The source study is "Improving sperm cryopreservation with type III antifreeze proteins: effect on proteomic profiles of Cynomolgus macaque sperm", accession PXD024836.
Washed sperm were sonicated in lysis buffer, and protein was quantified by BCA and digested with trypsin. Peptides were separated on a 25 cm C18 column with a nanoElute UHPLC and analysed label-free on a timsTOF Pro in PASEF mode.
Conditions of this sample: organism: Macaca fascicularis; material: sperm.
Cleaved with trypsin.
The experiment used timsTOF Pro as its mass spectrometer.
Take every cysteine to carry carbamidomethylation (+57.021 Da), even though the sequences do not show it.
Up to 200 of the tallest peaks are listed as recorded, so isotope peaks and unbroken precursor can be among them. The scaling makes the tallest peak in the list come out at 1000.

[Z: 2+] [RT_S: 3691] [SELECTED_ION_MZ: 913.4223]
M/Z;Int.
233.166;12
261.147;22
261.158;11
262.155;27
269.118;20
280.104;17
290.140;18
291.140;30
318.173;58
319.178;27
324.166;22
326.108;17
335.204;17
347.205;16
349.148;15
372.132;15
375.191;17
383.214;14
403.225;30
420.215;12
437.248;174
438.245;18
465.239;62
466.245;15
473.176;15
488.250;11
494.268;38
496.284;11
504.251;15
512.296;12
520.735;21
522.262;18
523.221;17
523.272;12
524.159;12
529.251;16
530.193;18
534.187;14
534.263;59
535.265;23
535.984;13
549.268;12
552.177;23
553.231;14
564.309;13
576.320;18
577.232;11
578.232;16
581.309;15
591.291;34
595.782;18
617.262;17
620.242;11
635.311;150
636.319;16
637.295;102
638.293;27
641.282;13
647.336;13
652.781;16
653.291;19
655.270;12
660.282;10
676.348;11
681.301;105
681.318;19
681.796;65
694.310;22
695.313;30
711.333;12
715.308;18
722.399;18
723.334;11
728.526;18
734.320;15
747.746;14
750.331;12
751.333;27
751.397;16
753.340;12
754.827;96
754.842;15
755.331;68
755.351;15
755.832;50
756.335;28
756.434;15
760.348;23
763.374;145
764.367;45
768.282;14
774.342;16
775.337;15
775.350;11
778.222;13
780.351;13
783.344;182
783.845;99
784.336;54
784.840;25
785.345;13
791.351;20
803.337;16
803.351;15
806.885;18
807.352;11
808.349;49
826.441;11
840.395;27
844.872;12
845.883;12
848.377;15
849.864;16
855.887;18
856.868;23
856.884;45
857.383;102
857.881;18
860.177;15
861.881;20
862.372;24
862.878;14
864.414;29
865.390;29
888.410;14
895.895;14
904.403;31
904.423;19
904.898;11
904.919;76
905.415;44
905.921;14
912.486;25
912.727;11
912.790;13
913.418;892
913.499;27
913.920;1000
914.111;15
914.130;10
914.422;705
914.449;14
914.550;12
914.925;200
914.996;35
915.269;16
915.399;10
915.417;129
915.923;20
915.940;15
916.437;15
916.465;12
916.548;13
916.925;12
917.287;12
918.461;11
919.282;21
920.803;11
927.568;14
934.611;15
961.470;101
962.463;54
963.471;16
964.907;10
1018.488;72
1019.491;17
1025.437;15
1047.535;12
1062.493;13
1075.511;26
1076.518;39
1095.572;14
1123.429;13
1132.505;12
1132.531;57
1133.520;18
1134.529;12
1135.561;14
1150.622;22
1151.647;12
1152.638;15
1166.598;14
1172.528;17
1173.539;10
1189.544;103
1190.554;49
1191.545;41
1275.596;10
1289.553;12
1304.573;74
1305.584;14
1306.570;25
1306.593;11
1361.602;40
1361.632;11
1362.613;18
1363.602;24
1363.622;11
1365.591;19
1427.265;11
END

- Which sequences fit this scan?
    LFGFGDGGGGPTQTMLDR - almost certain

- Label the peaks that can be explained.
  parent++ isotope at 913.920, parent++ at 913.418, parent++ 2nd isotope at 914.422, parent++ 3rd isotope at 914.925, y(16)++ at 783.344, a(4) at 437.248, y(5) at 635.311, y(6) at 763.374, y(14)++ at 681.301, y(12) at 1189.544, b(6) at 637.295, y(8) at 961.470, y(16)++ isotope at 783.845, parent-NH3++ at 904.919, y(13) at 1304.573, y(9) at 1018.488, b(4) at 465.239, y(4) at 534.263, b(3) at 318.173, y(11) at 1132.531, b(9) at 808.349, y(12) isotope at 1190.554, y(17)++ at 856.884, parent-NH3++ isotope at 905.415, y(14) at 1361.602, a(5) at 494.268, y(3) at 403.225, y(7) at 864.414, b(10) at 865.390, b(8) at 751.333, b(3) isotope at 319.178, b(6) isotope at 638.293, y(10) at 1075.511, y(4) isotope at 535.265, b(7) at 694.310, parent-H2O++ at 904.423, b(5) at 522.262, y(14) isotope at 1362.613, y(2) at 290.140, y(9) isotope at 1019.491, y(12)-NH3 at 1172.528, y(5) isotope at 636.319, y(13)++ at 652.781, y(10)-H2O++ at 529.251, y(16)-H2O++ at 774.342, b(4) isotope at 466.245, y(15)++ isotope at 755.351, b(5)-H2O at 504.251, y(15)++ at 754.842, y(17)-NH3++ at 848.377, y(13) isotope at 1305.584, parent-NH3++ 2nd isotope at 905.921, a(2) at 233.166, a(8) at 723.334, y(13) 2nd isotope at 1306.593, b(2) at 261.158, y(14) 2nd isotope at 1363.622, y(12)-NH3 isotope at 1173.539

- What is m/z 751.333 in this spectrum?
  The ion observed at m/z 751.333 is b(8). It represents the first 8 residues (LFGFGDGG), charge 1+.